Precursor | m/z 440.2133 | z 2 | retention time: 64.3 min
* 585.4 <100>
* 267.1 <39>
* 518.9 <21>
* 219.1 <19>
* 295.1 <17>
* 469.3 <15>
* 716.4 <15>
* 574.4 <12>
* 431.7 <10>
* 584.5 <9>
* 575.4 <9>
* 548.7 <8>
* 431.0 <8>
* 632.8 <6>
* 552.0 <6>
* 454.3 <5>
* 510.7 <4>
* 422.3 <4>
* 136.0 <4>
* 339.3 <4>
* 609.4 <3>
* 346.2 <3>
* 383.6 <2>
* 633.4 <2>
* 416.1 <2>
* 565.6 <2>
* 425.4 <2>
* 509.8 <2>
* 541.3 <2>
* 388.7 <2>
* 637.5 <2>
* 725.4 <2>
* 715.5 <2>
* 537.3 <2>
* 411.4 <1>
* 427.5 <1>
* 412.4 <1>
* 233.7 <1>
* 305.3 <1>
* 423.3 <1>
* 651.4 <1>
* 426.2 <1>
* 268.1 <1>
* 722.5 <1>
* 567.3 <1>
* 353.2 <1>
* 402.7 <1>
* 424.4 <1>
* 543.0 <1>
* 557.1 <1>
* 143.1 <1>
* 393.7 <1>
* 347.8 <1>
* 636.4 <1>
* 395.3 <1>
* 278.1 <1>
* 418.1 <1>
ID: YMMDALK[Label:13C(6)15N(2)]
ID confidence: very high
Chemical formula: C32[13C]6H62N6[15N]2O11S2 | Precursor error: -0.1 ppm | Bonds covered: 4 of 6 | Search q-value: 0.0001 | Observed mass: 878.412 Da | Order not shown by the fragments: A5-K7
Peak identities:
* 585.4 <100> [y5+]
* 267.1 <39> [a2+]
* 518.9 <21> [?]
* 219.1 <19> [?]
* 295.1 <17> [b2+]
* 469.3 <15> [?]
* 716.4 <15> [y6+]
* 574.4 <12> [?]
* 431.7 <10> [?]
* 584.5 <9> [?]
* 575.4 <9> [?]
* 548.7 <8> [?]
* 431.0 <8> [?]
* 632.8 <6> [?]
* 552.0 <6> [?]
* 454.3 <5> [y4+]
* 510.7 <4> [?]
* 422.3 <4> [?]
* 136.0 <4> [?]
* 339.3 <4> [y3+]
* 609.4 <3> [?]
* 346.2 <3> [?]
* 383.6 <2> [?]
* 633.4 <2> [?]
* 416.1 <2> [?]
* 565.6 <2> [?]
* 425.4 <2> [?]
* 509.8 <2> [?]
* 541.3 <2> [?]
* 388.7 <2> [?]
* 637.5 <2> [?]
* 725.4 <2> [?]
* 715.5 <2> [?]
* 537.3 <2> [?]
* 411.4 <1> [?]
* 427.5 <1> [?]
* 412.4 <1> [?]
* 233.7 <1> [?]
* 305.3 <1> [?]
* 423.3 <1> [?]
* 651.4 <1> [?]
* 426.2 <1> [?]
* 268.1 <1> [?]
* 722.5 <1> [?]
* 567.3 <1> [?]
* 353.2 <1> [?]
* 402.7 <1> [?]
* 424.4 <1> [?]
* 543.0 <1> [?]
* 557.1 <1> [?]
* 143.1 <1> [?]
* 393.7 <1> [?]
* 347.8 <1> [?]
* 636.4 <1> [?]
* 395.3 <1> [?]
* 278.1 <1> [?]
* 418.1 <1> [?]

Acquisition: Species: Staphylococcus aureus subsp. aureus str. Newman. For digestion, trypsin was used. MS2 fragmentation method: CID. Low-resolution MS/MS; allow 0.5 m/z on fragment masses.